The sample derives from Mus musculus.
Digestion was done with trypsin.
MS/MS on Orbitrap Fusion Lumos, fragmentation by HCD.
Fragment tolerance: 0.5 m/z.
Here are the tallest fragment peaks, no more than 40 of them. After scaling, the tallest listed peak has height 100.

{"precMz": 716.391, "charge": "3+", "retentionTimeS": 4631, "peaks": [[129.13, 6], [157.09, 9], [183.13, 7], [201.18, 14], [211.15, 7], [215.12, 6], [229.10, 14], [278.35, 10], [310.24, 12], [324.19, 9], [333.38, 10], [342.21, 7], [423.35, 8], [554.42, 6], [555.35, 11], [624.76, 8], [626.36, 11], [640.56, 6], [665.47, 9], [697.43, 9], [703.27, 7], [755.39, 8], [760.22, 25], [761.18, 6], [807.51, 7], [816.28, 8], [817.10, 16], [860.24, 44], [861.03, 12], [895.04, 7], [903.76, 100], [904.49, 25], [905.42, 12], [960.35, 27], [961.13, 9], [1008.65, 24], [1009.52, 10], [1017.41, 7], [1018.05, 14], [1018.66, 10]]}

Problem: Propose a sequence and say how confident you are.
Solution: LDISSLNRPPSVIEAPPWR, confident, 99%

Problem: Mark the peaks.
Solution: 555.35 = y(4), 278.35 = y(4)^2+, 626.36 = y(5), 755.39 = y(6), 624.76 = y(11)^2+, 703.27 = y(12)^2+, 760.22 = y(13)^2+, 816.28 = y(14)^2+, 860.24 = y(15)^2+, 903.76 = y(16)^2+, 960.35 = y(17)^2+, 1017.41 = y(18)^2+, 229.10 = b(2), 342.21 = b(3), 215.12 = b(4)^2+, 157.09 = y(1)-18, 807.51 = y(14)-18^2+, 1008.65 = y(18)-18^2+, 211.15 = b(2)-18, 324.19 = b(3)-18, 201.18 = a(2)

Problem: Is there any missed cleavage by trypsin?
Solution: No site was missed.

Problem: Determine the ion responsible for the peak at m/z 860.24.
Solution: Identity of m/z 860.24: y(15)^2+ - the last 15 residues (SLNRPPSVIEAPPWR), charge 2+.

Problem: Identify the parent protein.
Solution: Stonin-2 (Ston2, Q8BZ60), residues 289 to 307.

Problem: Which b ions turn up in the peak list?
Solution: b2, b3 and b4.